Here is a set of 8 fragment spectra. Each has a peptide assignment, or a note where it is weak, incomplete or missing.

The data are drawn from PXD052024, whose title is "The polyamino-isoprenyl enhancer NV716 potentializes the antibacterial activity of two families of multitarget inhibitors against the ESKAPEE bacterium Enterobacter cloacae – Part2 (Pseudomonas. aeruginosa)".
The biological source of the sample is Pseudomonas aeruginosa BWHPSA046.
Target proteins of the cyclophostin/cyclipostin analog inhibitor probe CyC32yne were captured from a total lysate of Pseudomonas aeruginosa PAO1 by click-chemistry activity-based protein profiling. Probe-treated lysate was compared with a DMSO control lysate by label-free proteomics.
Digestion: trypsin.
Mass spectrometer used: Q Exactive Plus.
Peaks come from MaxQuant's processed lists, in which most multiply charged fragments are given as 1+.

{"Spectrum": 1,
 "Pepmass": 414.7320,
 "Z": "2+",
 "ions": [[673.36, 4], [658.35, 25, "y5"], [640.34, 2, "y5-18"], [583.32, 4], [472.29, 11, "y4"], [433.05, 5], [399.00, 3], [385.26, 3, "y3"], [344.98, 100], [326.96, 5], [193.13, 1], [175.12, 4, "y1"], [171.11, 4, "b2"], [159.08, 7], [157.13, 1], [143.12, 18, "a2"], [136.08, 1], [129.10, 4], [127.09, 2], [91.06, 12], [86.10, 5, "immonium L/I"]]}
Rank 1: AVE[Carbamidomethyl]SPLR [fairly confident, 90%]
Monoisotopic mass: 827.4501 Da
Intensity explained: 32%
Neutral mass: 827.449 Da

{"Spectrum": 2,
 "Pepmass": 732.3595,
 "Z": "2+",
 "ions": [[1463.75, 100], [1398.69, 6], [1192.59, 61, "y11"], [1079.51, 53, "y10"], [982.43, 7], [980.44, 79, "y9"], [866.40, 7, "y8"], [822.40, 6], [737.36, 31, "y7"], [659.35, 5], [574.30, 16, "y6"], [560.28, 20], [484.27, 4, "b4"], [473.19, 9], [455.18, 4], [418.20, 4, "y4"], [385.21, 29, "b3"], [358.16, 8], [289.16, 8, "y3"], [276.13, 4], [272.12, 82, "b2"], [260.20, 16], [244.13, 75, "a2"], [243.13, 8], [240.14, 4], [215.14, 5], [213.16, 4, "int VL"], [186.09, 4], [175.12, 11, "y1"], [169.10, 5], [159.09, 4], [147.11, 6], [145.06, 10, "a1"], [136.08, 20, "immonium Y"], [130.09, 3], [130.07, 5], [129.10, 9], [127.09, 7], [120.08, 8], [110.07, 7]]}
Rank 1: D[Carbamidomethyl]VLVNEYGVEGGR [tentative, 55%] or [Carbamidomethyl]-DVLVNEYGVEGGR [doubtful, 15%]
Neutral mass: 1462.704 Da

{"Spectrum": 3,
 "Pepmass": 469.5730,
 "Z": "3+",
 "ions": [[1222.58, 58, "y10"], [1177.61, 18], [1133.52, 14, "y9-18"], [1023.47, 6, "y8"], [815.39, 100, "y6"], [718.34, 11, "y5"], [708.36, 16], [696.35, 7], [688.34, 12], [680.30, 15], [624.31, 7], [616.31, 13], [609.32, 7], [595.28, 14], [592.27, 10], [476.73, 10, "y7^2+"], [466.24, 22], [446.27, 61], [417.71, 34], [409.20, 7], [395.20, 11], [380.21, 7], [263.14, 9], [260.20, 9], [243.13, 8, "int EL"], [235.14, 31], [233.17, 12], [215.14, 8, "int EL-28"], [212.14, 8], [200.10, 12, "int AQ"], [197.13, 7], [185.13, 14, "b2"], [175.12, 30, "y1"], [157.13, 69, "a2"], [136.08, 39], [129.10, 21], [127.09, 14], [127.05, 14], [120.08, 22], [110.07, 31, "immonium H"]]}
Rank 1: AIAQAHPD[Carbamidomethyl]ELER [doubtful, 25%] or AIAQAHPDE[Carbamidomethyl]LER [doubtful, 25%] or AIAQAHPDELE[Carbamidomethyl]R [doubtful, 20%]
Neutral mass: 1405.697 Da

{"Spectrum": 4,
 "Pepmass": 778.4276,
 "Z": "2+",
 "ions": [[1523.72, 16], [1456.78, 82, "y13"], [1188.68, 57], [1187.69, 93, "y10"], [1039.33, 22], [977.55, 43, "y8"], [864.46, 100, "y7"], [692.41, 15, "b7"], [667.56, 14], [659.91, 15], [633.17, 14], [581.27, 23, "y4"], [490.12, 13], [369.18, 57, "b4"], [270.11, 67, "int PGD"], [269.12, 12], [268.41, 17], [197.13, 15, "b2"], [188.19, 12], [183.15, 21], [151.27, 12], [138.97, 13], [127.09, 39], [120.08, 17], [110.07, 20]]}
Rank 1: VPGDPILGLLD[Carbamidomethyl]AYR [doubtful, 35%]
Neutral mass: 1554.841 Da

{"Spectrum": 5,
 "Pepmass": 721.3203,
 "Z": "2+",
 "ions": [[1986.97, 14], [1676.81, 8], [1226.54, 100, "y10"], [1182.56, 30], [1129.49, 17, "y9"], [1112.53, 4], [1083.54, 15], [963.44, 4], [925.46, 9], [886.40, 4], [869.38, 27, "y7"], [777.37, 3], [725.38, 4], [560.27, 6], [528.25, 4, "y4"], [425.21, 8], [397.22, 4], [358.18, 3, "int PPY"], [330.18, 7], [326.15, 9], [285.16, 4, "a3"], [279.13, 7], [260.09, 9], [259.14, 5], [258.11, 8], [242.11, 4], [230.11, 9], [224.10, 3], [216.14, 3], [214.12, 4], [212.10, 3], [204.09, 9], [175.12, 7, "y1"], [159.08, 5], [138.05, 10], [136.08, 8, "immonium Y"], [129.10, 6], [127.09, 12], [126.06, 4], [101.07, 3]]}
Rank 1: [Carbamyl]-ATPPYPEDEHSR [tentative, 40%]
Neutral mass: 1440.626 Da

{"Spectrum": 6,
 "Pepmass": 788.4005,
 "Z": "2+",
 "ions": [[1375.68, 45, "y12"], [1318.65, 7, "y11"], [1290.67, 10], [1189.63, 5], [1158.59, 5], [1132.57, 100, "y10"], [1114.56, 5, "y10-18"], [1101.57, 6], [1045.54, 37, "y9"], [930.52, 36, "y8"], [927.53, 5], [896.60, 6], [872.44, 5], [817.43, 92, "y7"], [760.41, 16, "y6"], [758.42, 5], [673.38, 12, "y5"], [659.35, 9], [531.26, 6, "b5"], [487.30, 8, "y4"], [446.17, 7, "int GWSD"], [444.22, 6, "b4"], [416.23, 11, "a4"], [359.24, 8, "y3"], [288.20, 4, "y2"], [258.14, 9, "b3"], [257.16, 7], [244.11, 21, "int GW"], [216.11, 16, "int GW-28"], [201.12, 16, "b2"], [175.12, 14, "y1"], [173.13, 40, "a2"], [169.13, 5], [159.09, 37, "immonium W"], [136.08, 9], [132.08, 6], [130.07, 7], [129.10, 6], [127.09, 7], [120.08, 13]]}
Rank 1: SIGWSDIGSWQALR [confident, 99%]
Monoisotopic mass: 1574.7841 Da
Intensity explained: 83%
Neutral mass: 1574.786 Da
Termini: one end was not made by the enzyme

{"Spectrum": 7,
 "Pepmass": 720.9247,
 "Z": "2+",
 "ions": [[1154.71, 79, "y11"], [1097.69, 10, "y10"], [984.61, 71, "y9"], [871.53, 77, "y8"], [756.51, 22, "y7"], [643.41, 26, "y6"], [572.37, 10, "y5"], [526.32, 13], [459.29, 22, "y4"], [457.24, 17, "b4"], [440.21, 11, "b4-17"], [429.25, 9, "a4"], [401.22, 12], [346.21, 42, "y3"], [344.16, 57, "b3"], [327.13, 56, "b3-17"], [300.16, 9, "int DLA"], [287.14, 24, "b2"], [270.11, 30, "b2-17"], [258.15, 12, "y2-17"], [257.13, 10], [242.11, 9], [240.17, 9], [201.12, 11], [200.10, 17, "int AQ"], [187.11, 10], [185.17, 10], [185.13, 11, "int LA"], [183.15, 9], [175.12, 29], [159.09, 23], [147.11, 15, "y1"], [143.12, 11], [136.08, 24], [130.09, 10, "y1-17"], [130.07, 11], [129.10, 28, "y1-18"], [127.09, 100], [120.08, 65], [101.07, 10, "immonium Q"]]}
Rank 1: DK[Carbamyl]GLLDLALLAQK [fairly confident, 90%]
Monoisotopic mass: 1439.8348 Da
Intensity explained: 66%
Neutral mass: 1439.835 Da

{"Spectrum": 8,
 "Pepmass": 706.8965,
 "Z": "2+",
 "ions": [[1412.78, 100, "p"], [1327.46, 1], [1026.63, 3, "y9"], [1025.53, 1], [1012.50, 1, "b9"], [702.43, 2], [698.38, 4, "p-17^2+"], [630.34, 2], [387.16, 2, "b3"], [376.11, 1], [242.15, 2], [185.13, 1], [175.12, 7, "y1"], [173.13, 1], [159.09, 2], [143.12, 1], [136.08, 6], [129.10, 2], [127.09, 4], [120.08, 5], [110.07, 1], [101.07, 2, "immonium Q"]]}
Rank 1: RDDLQEAIALLR [leaning, 70%]
Neutral mass: 1411.778 Da